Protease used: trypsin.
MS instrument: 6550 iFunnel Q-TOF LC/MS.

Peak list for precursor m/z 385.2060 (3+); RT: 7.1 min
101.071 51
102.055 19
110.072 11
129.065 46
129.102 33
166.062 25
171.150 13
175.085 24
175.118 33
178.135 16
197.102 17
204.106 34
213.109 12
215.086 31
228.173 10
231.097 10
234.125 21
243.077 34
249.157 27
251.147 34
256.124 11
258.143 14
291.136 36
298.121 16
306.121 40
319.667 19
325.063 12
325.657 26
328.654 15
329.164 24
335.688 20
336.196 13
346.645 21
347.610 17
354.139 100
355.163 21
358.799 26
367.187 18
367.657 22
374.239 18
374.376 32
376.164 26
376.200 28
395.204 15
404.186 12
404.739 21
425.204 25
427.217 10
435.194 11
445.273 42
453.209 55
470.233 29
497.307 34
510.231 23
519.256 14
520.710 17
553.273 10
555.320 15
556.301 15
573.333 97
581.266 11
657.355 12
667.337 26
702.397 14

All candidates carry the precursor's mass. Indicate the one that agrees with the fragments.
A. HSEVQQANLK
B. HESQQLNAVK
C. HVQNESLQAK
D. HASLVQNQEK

A
Per candidate, the matched b and y ions number 8 for A, 1 for B, 1 for C and 0 for D.

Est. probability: 90%
Fragment ions:
m/z 374.239: y3
m/z 445.273: y4
m/z 573.333: y5
m/z 354.139: b3
m/z 453.209: b4
m/z 581.266: b5
m/z 291.136: b5(2+)
m/z 355.163: b6(2+)
m/z 129.102: y1-18
m/z 556.301: y5-17
m/z 435.194: b4-18
m/z 197.102: a2
m/z 553.273: a5
m/z 101.071: Q immonium
m/z 102.055: E immonium
m/z 110.072: H immonium